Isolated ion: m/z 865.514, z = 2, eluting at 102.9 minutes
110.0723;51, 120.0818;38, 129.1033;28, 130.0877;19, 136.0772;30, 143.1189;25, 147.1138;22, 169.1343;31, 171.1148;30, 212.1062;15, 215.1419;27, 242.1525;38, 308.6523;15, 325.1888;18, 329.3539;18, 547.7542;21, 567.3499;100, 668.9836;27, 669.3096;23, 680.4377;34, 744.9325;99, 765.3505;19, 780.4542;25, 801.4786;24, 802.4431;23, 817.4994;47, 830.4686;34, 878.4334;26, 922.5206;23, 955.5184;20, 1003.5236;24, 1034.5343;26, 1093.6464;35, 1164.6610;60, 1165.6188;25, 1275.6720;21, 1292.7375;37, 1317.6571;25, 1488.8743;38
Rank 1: GLAPVQAYLHIPD(-h2o)IIK - 85%; or other - 15%
Mods: dehydration on D13; Intensity explained: 59%; Backbone bonds with an ion: 9 of 15; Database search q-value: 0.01; Source protein: Pyruvate carboxylase, mitochondrial (PC, P11498); Protein's organism: Homo sapiens; Measured neutral mass: 1729.013 Da; Order not fixed by the main ion series: G1-L2, P4-V5, Y8-L9, P12-I15
Ions assigned: 147.1138 y1, 567.3499 y5, 680.4377 y6, 817.4994 y7, 1093.6464 y9, 1164.6610 y10, 1292.7375 y11, 1488.8743 y13, 744.9325 y13++, 780.4542 y14++, 171.1148 b2, 242.1525 b3, 129.1033 y1-H2O, 130.0877 y1-NH3, 143.1189 a2, 325.1888 internal-PVQ, 110.0723 Imm-H, 136.0772 Imm-Y

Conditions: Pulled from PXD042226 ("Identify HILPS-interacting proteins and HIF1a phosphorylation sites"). Derived from Homo sapiens. Experimental condition: material: RNA pull-down eluate; treatment: bait: biotinylated antisense HILPS RNA (control). Cleavage enzyme: trypsin. Note that the data were acquired on Q Exactive with HCD fragmentation.